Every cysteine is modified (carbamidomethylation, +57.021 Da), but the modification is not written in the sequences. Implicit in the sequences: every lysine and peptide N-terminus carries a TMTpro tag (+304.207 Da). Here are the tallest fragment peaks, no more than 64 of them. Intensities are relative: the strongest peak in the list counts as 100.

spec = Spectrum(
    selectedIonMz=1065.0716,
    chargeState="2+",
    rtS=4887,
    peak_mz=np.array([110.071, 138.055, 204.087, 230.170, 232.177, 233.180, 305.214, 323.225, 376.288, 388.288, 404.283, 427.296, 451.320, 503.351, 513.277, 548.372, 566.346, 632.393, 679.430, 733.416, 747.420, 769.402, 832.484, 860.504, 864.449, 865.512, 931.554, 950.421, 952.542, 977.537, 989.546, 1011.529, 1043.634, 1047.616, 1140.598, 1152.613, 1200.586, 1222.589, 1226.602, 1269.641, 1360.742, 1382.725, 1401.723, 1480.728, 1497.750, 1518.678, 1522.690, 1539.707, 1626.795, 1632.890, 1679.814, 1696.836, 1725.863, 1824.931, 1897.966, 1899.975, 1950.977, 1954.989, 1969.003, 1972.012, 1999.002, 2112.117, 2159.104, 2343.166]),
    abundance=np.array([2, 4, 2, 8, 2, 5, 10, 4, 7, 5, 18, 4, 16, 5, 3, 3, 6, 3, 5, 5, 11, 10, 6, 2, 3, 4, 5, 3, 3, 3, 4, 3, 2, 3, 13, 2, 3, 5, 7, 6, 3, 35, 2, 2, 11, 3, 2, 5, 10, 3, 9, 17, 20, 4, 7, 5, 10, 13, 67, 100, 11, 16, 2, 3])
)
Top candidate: not identified
Neutral mass: 2128.129 Da

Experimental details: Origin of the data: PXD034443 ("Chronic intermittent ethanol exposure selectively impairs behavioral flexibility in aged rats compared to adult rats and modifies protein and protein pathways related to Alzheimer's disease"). The sample originates from Rattus norvegicus. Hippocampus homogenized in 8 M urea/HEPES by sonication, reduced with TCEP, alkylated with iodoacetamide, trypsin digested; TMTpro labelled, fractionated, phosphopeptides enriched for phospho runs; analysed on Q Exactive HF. Recorded for this sample: material: hippocampus; time: aged (70 weeks old at start); tmt mix: ethanol gavage and water gavage rats; fraction: 23. The proteins underwent trypsin digestion. Note that the instrument was Q Exactive HF.